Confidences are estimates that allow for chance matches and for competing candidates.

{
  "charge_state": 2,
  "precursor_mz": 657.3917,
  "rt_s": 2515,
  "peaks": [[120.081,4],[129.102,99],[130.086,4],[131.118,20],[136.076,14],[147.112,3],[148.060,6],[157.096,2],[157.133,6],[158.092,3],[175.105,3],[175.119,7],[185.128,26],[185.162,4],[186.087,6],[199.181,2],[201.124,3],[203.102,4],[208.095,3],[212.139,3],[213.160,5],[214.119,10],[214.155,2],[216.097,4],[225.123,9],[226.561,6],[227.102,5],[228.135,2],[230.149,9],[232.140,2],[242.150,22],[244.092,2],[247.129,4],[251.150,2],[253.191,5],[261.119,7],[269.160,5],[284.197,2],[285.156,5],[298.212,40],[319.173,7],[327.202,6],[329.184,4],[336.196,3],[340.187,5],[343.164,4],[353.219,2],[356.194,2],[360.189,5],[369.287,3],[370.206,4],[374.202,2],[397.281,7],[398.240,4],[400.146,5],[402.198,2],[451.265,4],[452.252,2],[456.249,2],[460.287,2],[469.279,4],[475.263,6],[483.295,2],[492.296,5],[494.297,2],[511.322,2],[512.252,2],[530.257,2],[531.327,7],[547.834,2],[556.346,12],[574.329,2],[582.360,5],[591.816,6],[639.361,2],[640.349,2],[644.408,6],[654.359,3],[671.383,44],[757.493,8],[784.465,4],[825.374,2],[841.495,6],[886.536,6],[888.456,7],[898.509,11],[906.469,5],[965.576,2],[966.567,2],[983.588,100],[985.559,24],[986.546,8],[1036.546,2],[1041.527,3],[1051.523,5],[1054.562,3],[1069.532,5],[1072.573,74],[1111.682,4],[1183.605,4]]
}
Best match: TTKPELIATAIR [very strong, 99%]
Modified residues: none
Molecular formula: C58H104N16O18
Mass error: -2.0 ppm
Intensity explained: 27%
Protein match: Amino acid/amide ABC transporter substrate-binding protein, HAAT family (Ferpe_1498, H9UDH4)
Position in protein: 315-326
Order taken from the database: T9-I11
Fragment matches:
158.09	y1-NH3
175.11	a2
175.12	y1
203.10	b2
298.21	int. LIA
327.20	int. TKP
340.19	int. PEL
456.25	int. TKPE
460.29	y4
483.30	y9-H2O++
492.30	y9++
531.33	y5
547.83	y10-NH3++
556.35	y10++
644.41	y6
757.49	y7
886.54	y8
965.58	y9-H2O
966.57	y9-NH3
983.59	y9
1111.68	y10
Likely co-fragmented peptide: IQSSGGLPVGVSGR (2+, m/z 657.36): y2 232.14, b2 242.15, y3 319.17, b3 329.18, y5 475.26, b6 530.26, y6 574.33, y7 671.38, y8 784.47, y10 898.51, y12 1072.57

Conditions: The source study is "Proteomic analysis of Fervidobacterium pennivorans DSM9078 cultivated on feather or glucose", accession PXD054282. Origin (species): Fervidobacterium pennivorans DSM 9078. The sample: strain: DSM 9078; genome: CP003260. Digest: trypsin. Spectrometer: Orbitrap Exploris 480.